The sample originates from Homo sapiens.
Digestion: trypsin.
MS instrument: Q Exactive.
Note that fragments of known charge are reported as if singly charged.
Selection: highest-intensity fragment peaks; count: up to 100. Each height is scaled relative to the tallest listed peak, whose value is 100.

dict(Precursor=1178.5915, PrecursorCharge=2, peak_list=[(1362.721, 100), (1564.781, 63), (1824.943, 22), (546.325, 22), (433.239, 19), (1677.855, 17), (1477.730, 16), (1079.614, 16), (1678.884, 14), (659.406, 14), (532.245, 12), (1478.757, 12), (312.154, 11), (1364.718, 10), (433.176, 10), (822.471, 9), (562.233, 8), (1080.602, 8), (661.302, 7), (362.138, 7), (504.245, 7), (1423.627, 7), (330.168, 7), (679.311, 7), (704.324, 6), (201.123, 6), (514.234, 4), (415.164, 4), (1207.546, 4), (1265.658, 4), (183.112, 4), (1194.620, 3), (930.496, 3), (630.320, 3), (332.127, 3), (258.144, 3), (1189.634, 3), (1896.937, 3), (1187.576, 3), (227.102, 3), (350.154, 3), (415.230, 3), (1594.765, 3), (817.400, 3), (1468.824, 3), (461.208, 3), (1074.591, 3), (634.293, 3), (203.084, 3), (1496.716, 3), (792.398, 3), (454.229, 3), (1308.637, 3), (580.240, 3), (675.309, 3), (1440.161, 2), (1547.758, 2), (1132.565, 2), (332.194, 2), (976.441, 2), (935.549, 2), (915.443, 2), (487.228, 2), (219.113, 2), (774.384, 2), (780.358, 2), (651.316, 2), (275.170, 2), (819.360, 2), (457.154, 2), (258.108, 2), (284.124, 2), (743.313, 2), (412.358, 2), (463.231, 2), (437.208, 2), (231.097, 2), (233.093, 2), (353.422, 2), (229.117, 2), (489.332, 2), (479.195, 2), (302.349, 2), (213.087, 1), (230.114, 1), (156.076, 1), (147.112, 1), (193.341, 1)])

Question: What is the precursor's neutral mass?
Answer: Using (m/z − 1.00728) × 2, the mass is 2355.168 Da.

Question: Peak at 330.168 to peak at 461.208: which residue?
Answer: The interval measures 131.040 and matches methionine (M), residue mass 131.040.

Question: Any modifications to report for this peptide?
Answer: No, nothing to report.

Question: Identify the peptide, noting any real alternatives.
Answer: VTEMAFLSDPADGSLYILGTQK, probability 99%

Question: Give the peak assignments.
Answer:
147.112,y1
183.112,b2-H2O
201.123,b2
203.084,internal MA
213.087,internal DP
219.113,internal AF
230.114,internal TQ
231.097,internal TE
258.144,y2-NH3
275.170,y2
284.124,internal DPA
312.154,b3-H2O
330.168,b3
332.127,internal EMA
332.194,internal AFL
350.154,internal MAF
362.138,internal TEM
415.230,y4-H2O
433.176,internal TEMA
433.239,y4
461.208,b4
479.195,internal EMAF
504.245,a5
514.234,b5-H2O
532.245,b5
546.325,y5
651.316,a6
659.406,y6
661.302,b6-H2O
679.311,b6
774.384,b7-H2O
792.398,b7
822.471,y7
935.549,y8
976.441,b9-H2O
1079.614,y10
1194.620,y11
1265.658,y12
1362.721,y13
1477.730,y14
1547.758,y15-NH3
1564.781,y15
1677.855,y16
1824.943,y17

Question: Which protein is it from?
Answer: Serine/threonine-protein kinase/endoribonuclease IRE2 (ERN2, Q76MJ5), residues 76 to 97.